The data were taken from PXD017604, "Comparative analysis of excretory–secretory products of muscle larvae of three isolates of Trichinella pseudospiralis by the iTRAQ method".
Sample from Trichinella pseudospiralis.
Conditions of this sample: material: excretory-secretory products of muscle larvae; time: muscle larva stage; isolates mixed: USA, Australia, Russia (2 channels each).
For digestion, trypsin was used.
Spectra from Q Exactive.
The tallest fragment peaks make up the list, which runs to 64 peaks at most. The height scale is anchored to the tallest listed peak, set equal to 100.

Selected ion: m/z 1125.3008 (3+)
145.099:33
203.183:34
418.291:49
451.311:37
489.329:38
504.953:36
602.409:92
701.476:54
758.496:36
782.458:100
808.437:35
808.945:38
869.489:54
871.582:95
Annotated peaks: [(451.311, "y1"), (782.458, "y4"), (869.489, "y5"), (418.291, "b1"), (489.329, "b2"), (602.409, "b3"), (701.476, "b4"), (758.496, "b5"), (871.582, "b6")]
Top hit: [iTRAQ8plex]-LALVGISSENQQAASVASFTLLSPYAK[iTRAQ8plex] [good]
Mods: an iTRAQ 8-plex tag on the N-terminus and an iTRAQ 8-plex tag on K27
Calculated mass: 3372.8754 Da
Matched intensity: 76%
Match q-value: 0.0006
Order not fixed by the main ion series: S7-L22, P24-A26